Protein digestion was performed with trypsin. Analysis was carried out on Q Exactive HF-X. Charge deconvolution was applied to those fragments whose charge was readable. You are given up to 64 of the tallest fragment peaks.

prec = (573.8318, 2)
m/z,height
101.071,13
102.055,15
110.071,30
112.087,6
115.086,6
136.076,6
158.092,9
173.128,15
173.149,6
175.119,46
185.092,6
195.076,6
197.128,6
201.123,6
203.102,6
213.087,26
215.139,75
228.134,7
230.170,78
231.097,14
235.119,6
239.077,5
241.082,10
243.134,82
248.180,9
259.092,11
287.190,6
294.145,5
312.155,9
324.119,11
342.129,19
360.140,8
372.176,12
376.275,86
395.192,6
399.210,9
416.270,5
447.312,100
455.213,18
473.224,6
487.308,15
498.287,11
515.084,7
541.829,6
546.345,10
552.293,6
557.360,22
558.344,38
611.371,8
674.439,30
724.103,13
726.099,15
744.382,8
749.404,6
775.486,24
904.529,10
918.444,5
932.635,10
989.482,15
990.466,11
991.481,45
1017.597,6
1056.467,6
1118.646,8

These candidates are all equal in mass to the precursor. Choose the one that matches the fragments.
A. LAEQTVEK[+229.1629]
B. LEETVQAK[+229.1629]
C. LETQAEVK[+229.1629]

Option: B; peptide: LEETVQAK[+229.1629].

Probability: 0.98
Peak labels: 376.28 (y1) | 447.31 (y2) | 674.44 (y4) | 775.49 (y5) | 904.53 (y6) | 243.13 (b2) | 372.18 (b3) | 473.22 (b4) | 557.36 (y3-18) | 558.34 (y3-17) | 455.21 (b4-18) | 215.14 (a2) | 173.13 (internal TV-28) | 201.12 (internal TV) | 203.10 (internal ET-28) | 213.09 (internal ET-18) | 228.13 (internal VQ) | 231.10 (internal ET) | 241.08 (internal EE-18) | 259.09 (internal EE) | 342.13 (internal EET-18) | 360.14 (internal EET) | 101.07 (immonium Q) | 102.06 (immonium E) | 230.17 (whole tag)